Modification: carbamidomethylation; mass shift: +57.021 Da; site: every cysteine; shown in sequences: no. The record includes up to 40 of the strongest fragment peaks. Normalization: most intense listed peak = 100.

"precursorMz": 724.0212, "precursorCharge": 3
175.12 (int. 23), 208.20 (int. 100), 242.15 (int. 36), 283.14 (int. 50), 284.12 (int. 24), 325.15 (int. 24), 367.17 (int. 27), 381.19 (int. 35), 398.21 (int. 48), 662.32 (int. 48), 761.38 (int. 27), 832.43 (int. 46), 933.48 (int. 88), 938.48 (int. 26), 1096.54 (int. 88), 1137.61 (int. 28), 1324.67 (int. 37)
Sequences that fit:
  SSGPEFLQEVYTAVTYHNK (90%)
PTMs: none; Molecular formula: C98H144N24O32; Calculated mass: 2169.0378 Da; Precursor mass error: +1.8 ppm; Intensity explained: 63%; Bond coverage: 7 of 18; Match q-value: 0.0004; Precursor neutral mass: 2169.042 Da; Order not shown by the fragments: S1-Q8, E9-V10, T15-Y16, H17-K19
Fragment annotation:
398.21 → y3
662.32 → y5
761.38 → y6
832.43 → y7
933.48 → y8
1096.54 → y9
1324.67 → y11
381.19 → y3-NH3
242.15 → int. LQ
284.12 → int. GPE

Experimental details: Organism of origin: Homo sapiens. Peptides were generated by digestion with trypsin. The mass spectrometer used was Q Exactive HF, with HCD as the fragmentation method.